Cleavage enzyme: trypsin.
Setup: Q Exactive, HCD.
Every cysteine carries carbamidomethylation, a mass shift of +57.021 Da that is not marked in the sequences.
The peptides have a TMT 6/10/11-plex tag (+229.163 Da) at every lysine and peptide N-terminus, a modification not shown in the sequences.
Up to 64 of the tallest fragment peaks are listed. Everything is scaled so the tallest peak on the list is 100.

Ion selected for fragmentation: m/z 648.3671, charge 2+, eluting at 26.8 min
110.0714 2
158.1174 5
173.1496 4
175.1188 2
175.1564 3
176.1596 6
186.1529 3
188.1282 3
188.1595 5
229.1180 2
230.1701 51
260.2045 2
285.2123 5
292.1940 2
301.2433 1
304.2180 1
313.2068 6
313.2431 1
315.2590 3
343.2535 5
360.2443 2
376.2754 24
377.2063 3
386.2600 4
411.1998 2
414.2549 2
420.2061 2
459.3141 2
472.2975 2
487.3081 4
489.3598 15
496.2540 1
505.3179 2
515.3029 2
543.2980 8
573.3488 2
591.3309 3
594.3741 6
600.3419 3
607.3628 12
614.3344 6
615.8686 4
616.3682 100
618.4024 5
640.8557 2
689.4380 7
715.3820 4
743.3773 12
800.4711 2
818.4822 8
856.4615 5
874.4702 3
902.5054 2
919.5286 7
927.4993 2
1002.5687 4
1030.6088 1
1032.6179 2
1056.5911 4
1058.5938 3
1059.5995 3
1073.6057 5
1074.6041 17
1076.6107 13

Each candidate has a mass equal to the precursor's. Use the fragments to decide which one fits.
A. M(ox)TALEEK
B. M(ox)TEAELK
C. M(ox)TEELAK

B, sequence M(ox)TEAELK. Per candidate, the matched b and y ions number 5 for A, 7 for B and 5 for C.

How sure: 99%
Peaks accounted for:
mz,ion
230.17,intact tag
376.28,y(1)
377.21,b(1)
414.25,b(2)-CH4SO
489.36,y(2)
543.30,b(3)-CH4SO
614.33,b(4)-CH4SO
616.37,precursor-CH4SO++
618.40,y(3)
689.44,y(4)
743.38,b(5)-CH4SO
800.47,y(5)-H2O
818.48,y(5)
856.46,b(6)-CH4SO
902.51,y(6)-NH3
919.53,y(6)